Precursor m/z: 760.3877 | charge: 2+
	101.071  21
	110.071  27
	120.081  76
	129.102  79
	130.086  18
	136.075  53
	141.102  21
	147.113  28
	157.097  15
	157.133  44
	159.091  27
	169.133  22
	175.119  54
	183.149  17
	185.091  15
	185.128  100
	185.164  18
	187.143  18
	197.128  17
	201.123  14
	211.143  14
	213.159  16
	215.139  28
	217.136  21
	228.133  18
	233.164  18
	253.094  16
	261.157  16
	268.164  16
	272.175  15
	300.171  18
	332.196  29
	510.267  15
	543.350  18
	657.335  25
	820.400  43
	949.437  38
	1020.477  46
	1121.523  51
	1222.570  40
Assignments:
120.08	imm(F)
136.08	imm(Y)
157.13	a2+
175.12	y1+
185.13	b2+
187.14	int(LT-CO)
197.13	int(LT-H2O)
215.14	int(LT)
510.27	y4+
657.34	y5+
820.40	y6+
949.44	y7+
1020.48	y8+
1121.52	y9+
1222.57	y10+
ID: LALTTAEYFAYTR
Certainty: highly likely
PTMs: none | Elemental formula: C71H106N16O21 | Precursor error: -7.2 ppm | Explained intensity: 55% | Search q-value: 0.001

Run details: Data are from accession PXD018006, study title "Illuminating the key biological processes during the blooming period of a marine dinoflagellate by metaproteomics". The sample originates from Prorocentrum donghaiense. Metaproteomic comparison of field-collected cells of the bloom-forming marine dinoflagellate Prorocentrum donghaiense at non-bloom, mid-bloom and late-bloom stages, asking how high biomass growth is sustained under low CO2 and inorganic nutrients. The deposited runs appear to be high-pH fractions of peptide samples. Sample details: material: cells (field phytoplankton); setting: coastal sea, dinoflagellate bloom area; extract: tryptic peptides, high-pH reversed-phase fraction. The digestion used trypsin. Acquired on Q Exactive HF with HCD.